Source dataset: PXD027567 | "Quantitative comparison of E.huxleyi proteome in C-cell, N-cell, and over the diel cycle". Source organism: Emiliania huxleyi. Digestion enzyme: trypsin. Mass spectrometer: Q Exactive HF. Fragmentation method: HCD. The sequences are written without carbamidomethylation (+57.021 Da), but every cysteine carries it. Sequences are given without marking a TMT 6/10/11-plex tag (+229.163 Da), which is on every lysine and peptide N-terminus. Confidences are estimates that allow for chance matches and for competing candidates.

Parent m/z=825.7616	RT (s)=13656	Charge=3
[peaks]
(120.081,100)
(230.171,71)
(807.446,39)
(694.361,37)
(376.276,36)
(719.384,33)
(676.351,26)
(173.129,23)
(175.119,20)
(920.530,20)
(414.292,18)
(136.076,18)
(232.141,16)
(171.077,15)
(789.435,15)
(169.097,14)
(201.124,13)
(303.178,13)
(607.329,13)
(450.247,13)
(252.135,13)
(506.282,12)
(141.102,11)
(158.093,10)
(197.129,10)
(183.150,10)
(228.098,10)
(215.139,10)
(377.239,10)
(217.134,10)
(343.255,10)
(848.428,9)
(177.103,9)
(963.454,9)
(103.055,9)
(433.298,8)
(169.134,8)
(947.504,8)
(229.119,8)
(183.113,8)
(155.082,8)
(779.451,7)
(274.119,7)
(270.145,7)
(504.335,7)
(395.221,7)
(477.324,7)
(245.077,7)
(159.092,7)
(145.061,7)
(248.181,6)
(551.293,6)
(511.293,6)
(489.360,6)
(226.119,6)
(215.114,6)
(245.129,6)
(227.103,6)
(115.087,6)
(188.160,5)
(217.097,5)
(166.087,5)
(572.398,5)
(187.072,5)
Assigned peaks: 120.08 imm F, 141.10 int(PA-CO), 145.06 int(SG), 158.09 y1-NH3, 169.10 int(PA), 173.13 int(SL-CO), 175.12 y1, 183.11 int(SL-H2O), 197.13 int(LT-H2O), 201.12 int(SL), 215.11 y2-NH3, 215.14 int(LT), 227.10 int(EP), 229.12 int(LD), 230.17 tag ion, 232.14 y2, 245.08 int(DE), 252.14 int(PAT-H2O), 270.15 int(PAT), 303.18 y3, 377.24 b1, 450.25 y4, 506.28 b2, 551.29 y5, 607.33 b3, 676.35 b4-H2O, 694.36 b4, 719.38 y7, 779.45 a5, 789.44 b5-H2O, 807.45 b5, 848.43 y8, 920.53 b6, 963.45 y9
Top candidate: FETSLLTSGFSLDEPATFAGR
Confidence: confident
Elemental formula: C109[13C]4H172N25[15N]O36
Error: +3.9 ppm
Intensity explained: 69%
Backbone bonds with an ion: 14 of 20
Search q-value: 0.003
Measured neutral mass: 2474.263 Da
Cleavage: one end was not made by the enzyme
Order not fixed by the main ion series: T7-L12, P15-A16